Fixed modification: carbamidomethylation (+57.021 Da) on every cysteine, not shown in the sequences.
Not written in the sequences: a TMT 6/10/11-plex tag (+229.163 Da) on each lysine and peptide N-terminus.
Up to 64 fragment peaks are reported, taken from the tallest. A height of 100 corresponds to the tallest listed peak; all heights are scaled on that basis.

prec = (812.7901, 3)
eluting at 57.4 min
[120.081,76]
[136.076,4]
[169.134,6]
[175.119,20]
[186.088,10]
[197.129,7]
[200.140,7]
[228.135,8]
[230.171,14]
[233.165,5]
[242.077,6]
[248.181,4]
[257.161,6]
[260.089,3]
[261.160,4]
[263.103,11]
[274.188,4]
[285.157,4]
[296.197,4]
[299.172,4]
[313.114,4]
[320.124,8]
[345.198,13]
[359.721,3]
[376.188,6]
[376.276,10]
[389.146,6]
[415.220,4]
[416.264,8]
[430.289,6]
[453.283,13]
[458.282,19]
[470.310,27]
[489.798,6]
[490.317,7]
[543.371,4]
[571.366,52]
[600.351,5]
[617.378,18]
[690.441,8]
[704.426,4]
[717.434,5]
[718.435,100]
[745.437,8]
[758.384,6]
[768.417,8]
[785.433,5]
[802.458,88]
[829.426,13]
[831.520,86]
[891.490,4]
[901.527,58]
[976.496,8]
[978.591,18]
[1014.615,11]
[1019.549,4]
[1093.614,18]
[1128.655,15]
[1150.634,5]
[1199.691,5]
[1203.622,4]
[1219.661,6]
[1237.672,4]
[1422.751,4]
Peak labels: 120.081 imm(F); 169.134 internal PV-28; 175.119 y1; 186.088 internal AN; 197.129 internal PV; 200.140 internal NL-28; 228.135 internal NL; 230.171 tag ion; 233.165 internal LF-28; 242.077 internal DGS-18; 257.161 y2-17; 260.089 internal DGS; 261.160 internal LF; 263.103 internal FD; 274.188 y2; 285.157 internal VGQ; 296.197 internal PVV; 299.172 internal ANL; 320.124 internal FDG; 345.198 b1; 376.188 internal LFD; 430.289 a2; 453.283 y4-17; 458.282 b2; 470.310 y4; 543.371 a3; 571.366 b3; 600.351 y11^2; 617.378 y5; 690.441 a4; 718.435 b4; 745.437 y6; 785.433 y7-17; 802.458 y7; 831.520 b5; 901.527 y8; 978.591 b6; 1014.615 y9; 1093.614 b7; 1128.655 y10; 1150.634 b8; 1199.691 y11; 1219.661 b9-18; 1237.672 b9; 1422.751 b11
Proposed peptide: DILFLFDGSANLVGQFPVVR 99%
Modifications: only the fixed ones; Calculated mass: 2435.3416 Da; Precursor mass error: +2.8 ppm; Source protein: Collagen alpha-3(VI) chain (COL6A3, P12111); Protein positions: 837-856; Species: Homo sapiens; Neutral mass: 2435.348 Da; Order taken from the database: P17-V18

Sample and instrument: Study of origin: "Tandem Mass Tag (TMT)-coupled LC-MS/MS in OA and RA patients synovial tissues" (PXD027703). The analysed material came from Homo sapiens. Conditions of this sample: run type: fraction series; material: synovial tissue; mixed groups: rheumatoid arthritis pools and osteoarthritis pools; extract: high pH reversed-phase peptide fraction. The digest was prepared with trypsin. Fragment spectra were generated by HCD and measured on Q Exactive.